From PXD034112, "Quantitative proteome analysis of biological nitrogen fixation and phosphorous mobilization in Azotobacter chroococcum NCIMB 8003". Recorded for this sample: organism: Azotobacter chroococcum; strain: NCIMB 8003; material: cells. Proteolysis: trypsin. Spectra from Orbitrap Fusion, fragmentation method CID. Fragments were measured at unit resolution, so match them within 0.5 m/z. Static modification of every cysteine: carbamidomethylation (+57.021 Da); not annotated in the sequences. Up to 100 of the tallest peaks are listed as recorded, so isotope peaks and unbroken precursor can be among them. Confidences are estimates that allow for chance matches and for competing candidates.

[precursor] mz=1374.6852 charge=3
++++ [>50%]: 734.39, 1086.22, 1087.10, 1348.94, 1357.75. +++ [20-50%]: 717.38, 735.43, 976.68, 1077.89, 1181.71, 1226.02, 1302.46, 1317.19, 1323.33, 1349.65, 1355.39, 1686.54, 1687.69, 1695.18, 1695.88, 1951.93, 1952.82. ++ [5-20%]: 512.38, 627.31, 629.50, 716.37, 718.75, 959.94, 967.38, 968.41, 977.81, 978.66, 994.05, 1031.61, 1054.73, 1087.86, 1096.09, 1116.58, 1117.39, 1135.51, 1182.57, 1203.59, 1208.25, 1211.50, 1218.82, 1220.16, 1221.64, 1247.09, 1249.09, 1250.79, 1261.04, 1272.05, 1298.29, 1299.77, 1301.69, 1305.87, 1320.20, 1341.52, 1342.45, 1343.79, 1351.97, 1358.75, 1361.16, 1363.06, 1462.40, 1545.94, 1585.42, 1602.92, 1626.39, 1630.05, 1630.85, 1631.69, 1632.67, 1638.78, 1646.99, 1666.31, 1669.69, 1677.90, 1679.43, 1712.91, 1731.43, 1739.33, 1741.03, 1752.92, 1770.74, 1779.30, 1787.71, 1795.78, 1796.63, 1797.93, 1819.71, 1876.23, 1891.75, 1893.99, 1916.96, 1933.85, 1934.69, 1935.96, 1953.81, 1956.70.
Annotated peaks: 734.39 y7 | 1116.58 y11 | 1545.94 y15 | 1951.93 y19 | 976.68 y19²⁺ | 1218.82 y23²⁺ | 1247.09 y24²⁺ | 1361.16 y26²⁺ | 512.38 b5 | 627.31 b6 | 1181.71 b11 | 1630.05 b15 | 1086.22 b20²⁺ | 1695.18 b32²⁺ | 1787.71 b34²⁺ | 716.37 y7-H2O | 1341.52 y13-H2O | 1933.85 y36²⁺ or y19-H2O | 735.43 y7 M+1 | 1117.39 y11 M+1 | 1182.57 b11 M+1 | 1630.85 b15 M+1 | 1952.82 y19 M+1
ID: ANAVRDVLVNEYGVEGNRVDSVGYGESRPVADNATESGR, 90%
Chemical formula: C171H273N55O64 | Precursor error: +13.1 ppm | Share of listed intensity explained: 29% | Cleavages seen: 11 of 38 | Neutral mass: 4121.034 Da | Order taken from the database: A1-R5, V7-E11, Y12-G13, V14-E15, N17-D20, S21-Y24, G25-R28, P29-D32, N33-A34, T35-R39